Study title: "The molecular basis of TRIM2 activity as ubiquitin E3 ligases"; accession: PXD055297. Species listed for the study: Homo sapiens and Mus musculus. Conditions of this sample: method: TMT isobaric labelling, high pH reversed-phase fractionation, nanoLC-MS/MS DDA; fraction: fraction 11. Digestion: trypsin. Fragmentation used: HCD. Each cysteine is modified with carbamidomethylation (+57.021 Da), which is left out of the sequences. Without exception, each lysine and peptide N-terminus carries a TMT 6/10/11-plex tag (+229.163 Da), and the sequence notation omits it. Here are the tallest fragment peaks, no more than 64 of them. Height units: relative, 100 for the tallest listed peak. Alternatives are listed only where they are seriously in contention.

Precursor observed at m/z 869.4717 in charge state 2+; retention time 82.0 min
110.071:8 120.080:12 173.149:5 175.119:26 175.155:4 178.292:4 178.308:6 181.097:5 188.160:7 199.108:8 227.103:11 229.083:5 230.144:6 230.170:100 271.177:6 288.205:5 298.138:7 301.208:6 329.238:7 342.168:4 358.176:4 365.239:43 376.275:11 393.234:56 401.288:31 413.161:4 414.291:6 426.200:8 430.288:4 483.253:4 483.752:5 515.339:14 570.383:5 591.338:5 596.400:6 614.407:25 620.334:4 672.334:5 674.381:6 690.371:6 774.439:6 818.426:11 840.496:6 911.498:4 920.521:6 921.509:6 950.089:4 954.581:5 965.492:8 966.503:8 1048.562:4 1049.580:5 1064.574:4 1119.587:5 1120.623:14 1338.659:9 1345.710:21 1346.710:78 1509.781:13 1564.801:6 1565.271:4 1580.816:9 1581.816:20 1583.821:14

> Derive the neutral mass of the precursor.
1736.929 Da, which is the difference m/z − 1.00728 multiplied by 2.

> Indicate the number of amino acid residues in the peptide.
Residue count: 13.

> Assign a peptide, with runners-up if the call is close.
{"YPEAQFVASDILR": "almost certain"}

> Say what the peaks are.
[(120.080, "imm F"), (175.119, "y1"), (230.170, "cleaved tag"), (271.177, "y2-NH3"), (288.205, "y2"), (298.138, "internal-PEA"), (365.239, "a1"), (393.234, "b1"), (401.288, "y3"), (426.200, "internal-PEAQ"), (591.338, "a3"), (672.334, "internal-PEAQFV"), (674.381, "y6"), (690.371, "b4"), (818.426, "b5"), (920.521, "y8"), (965.492, "b6"), (966.503, "b6 13C"), (1064.574, "b7"), (1345.710, "y12")]

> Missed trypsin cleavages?
Zero.